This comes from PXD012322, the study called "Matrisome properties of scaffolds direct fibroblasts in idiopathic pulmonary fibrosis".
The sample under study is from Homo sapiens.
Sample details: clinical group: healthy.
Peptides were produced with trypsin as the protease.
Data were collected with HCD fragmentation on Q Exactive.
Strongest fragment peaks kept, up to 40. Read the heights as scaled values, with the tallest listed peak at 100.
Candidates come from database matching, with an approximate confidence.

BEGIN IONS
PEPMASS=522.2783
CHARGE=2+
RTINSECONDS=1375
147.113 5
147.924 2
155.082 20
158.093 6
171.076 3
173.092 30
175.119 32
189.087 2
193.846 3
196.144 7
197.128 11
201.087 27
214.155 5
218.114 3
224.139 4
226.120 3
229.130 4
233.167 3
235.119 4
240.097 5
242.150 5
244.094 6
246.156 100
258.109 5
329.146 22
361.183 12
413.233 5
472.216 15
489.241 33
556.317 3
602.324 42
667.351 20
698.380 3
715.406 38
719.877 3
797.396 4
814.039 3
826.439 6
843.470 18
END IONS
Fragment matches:
ion	m/z
y1 +R	175.119
y2 +A	246.156
y3 +D	361.183
y4 +Q	489.241
y5 +L	602.324
y6 +L	715.406
y7 +Q	843.470
b2 +AE	201.087
b3 +Q	329.146
y1-NH3	158.093
y2-NH3	229.130
y4-NH3	472.216
y6-NH3	698.380
y7-NH3	826.439
y7-H2O 2+	413.233
a2	173.092
QL-CO internal	214.155
EQ-H2O internal	240.097
QL internal	242.150
QD internal	244.094
EQ internal	258.109
Putative IDs:
1. AEQLLQDAR (99%)
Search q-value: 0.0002
Species: Homo sapiens
Precursor neutral mass: 1042.542 Da